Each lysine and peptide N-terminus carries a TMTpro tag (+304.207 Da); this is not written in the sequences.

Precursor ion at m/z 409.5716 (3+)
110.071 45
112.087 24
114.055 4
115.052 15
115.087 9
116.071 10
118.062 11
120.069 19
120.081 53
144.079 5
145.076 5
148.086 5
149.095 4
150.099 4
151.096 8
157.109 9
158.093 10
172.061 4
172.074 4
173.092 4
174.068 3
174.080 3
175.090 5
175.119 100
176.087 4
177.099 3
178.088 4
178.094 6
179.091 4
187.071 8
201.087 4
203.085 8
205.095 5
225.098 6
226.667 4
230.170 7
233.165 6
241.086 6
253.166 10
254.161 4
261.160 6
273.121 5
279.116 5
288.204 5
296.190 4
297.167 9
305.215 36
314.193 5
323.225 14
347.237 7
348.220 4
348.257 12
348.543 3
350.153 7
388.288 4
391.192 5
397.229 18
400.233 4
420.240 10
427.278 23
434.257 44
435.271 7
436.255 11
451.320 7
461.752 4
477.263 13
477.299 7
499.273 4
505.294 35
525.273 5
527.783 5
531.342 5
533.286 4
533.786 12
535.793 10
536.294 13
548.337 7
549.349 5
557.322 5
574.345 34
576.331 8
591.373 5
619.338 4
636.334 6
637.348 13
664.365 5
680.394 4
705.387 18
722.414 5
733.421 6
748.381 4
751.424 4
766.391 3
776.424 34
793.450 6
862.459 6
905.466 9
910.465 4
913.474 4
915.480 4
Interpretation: EAMFLRR - 95%
PTMs: only the fixed ones
Matched intensity: 47%
Bond coverage: 4 of 6
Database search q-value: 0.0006
Protein match: RNA-binding protein 42 (RBM42, Q9BTD8)
Species: Homo sapiens
Measured neutral mass: 1225.693 Da
Stretches of unproven order: F4-R6
What each peak is:
ion	m/z
immonium R-NH3	112.087
immonium F	120.081
y1-H2O	157.109
y1-NH3	158.093
y1	175.119
y4++	296.190
whole tag	305.215
y2-NH3	314.193
int(AMF)	350.153
y6++	397.229
y3-NH3	427.278
b1	434.257
a2	477.299
b2	505.294
y4-NH3	574.345
y4	591.373
b3	636.334
y5-NH3	705.387
y5	722.414
y6-NH3	776.424
y6	793.450

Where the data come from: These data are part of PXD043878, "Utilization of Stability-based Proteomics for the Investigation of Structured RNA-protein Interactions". Sample species: Homo sapiens. Proteins were cut into peptides with trypsin. How were the spectra acquired? On Orbitrap Exploris 480, using HCD.